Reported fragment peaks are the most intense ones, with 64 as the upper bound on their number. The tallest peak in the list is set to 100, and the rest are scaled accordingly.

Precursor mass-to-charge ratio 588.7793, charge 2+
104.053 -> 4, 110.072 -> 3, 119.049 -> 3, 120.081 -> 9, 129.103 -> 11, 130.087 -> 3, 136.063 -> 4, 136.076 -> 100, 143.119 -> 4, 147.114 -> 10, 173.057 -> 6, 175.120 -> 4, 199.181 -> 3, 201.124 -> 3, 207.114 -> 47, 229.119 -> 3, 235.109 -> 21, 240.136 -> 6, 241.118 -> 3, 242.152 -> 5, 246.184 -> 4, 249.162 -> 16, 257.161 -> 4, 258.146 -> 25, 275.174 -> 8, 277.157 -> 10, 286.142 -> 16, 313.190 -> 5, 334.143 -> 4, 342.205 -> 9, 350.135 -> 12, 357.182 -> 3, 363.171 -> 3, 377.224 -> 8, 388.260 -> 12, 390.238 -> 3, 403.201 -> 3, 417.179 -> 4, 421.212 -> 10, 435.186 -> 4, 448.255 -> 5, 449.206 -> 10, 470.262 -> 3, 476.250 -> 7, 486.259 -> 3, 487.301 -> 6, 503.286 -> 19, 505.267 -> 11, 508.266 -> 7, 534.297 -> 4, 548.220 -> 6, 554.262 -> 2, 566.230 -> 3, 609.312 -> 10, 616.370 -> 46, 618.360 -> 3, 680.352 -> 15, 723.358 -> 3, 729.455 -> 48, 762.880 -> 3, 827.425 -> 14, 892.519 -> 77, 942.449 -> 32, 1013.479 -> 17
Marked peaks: 147.114 (y1) | 246.184 (y2) | 377.224 (y3) | 508.266 (y4) | 609.312 (y5) | 680.352 (y6) | 827.425 (y7) | 942.449 (y8) | 1013.479 (y9) | 235.109 (b2) | 350.135 (b3) | 129.103 (y1-H2O) | 130.087 (y1-NH3) | 207.114 (a2) | 334.143 (int. ADF) | 104.053 (immonium M) | 120.081 (immonium F) | 136.076 (immonium Y)
Proposed peptide: YADFATMMVK [99%]
Elemental formula: C53H81N11O15S2 | Explained intensity: 43% | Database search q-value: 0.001 | Source protein: Formate--tetrahydrofolate ligase (fhs, A0A8S0VVP6) | Protein positions: 508-517 | Precursor neutral mass: 1175.544 Da | Peptide ends: one end was not made by the enzyme

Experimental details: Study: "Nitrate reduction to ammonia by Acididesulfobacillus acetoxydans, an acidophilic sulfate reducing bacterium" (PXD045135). The sample derives from Acididesulfobacillus acetoxydans. Sample details: strain: DSM 29876; material: cells; medium: anoxic basal medium with glycerol and yeast extract; time: mid-exponential phase; treatment: nitrate as electron acceptor (20 mM nitrate). Digestion protease: trypsin. Precursors were fragmented using HCD; instrument: Orbitrap Exploris 480.